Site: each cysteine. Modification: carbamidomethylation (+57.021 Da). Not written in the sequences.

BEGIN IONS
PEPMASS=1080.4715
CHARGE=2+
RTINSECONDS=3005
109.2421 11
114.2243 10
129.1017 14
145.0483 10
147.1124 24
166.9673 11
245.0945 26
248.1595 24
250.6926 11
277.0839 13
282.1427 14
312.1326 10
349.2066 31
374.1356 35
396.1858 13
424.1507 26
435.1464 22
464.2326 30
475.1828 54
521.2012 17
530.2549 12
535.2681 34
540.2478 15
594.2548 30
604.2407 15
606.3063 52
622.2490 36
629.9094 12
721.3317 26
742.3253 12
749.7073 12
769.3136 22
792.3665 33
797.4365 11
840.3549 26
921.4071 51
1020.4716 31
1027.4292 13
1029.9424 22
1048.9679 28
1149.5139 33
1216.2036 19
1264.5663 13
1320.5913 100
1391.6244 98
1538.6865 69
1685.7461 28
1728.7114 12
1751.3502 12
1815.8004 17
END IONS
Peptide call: TPM[Oxidation]EFFAGNEVEADAADTTK
Confidence: firm, 99%
Also possible: n/a
Modifications: oxidation on M3
Theoretical neutral mass: 2158.9365 Da
Precursor error: -3.7 ppm
Bond coverage: 16 of 19
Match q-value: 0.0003
Residues the ladder does not order: P2-E4, G8-N9
Fragment assignments: 1320.5913 (y_13) | 1391.6244 (y_14) | 1538.6865 (y_15) | 475.1828 (b_4) | 606.3063 (y_6) | 921.4071 (y_9) | 622.2490 (b_5) | 374.1356 (internal PM[Oxidation]E) | 535.2681 (y_5) | 792.3665 (y_8) | 1149.5139 (y_11) | 1020.4716 (y_10) | 349.2066 (y_3) | 464.2326 (y_4) | 594.2548 (a_5) | 1685.7461 (y_16) | 245.0945 (internal PM[Oxidation]) | 840.3549 (b_7) | 721.3317 (y_7) | 424.1507 (internal M[Oxidation]EF) | 248.1595 (y_2) | 147.1124 (y_1) | 1029.9424 (y_19^2) | 769.3136 (b_6) | 521.2012 (internal PM[Oxidation]EF) | 604.2407 (b_5-H2O) | 282.1427 (b_3-CH4SO) | 129.1017 (y_1-H2O) | 277.0839 (internal M[Oxidation]E)

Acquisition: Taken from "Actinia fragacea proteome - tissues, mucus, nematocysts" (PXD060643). Source organism: Actinia fragacea. Sample conditions: extract: SDT buffer protein extract, trypsin digest. Proteins were proteolysed with trypsin. The measurements were made on Q Exactive HF.